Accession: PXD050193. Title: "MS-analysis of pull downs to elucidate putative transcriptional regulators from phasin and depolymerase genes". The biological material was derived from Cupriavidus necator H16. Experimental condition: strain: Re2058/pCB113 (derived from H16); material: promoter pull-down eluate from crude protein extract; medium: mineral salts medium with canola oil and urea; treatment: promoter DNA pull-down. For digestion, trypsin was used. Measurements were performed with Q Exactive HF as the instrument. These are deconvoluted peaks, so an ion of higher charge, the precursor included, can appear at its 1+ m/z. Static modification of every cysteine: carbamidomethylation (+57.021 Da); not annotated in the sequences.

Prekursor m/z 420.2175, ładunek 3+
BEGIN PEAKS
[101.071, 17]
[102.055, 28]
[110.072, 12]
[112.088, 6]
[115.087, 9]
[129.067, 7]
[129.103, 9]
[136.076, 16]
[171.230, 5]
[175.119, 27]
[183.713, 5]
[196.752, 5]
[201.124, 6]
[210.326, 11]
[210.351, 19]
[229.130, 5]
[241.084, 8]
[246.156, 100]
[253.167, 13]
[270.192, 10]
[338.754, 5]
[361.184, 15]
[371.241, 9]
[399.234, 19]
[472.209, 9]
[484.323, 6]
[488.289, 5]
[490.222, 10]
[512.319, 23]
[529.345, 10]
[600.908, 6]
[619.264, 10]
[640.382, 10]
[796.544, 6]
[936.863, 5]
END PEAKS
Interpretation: LRELQEEN[Deamidated]AR [very strong, 99%]
Modifications: deamidation on N8
Molecular formula: C51H87N17O20
Monoisotopic mass: 1257.6313 Da
Precursor error: -0.5 ppm
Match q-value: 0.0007
Peak annotations: {"175.119": "y1", "246.156": "y2", "361.184": "y3", "490.222": "y4", "619.264": "y5", "270.192": "b2", "399.234": "b3", "512.319": "b4", "640.382": "b5", "229.130": "y2-NH3", "472.209": "y4-H2O", "253.167": "b2-NH3", "371.241": "a3", "484.323": "a4", "101.071": "imm(Q)", "102.055": "imm(E)", "112.088": "imm(R-NH3)"}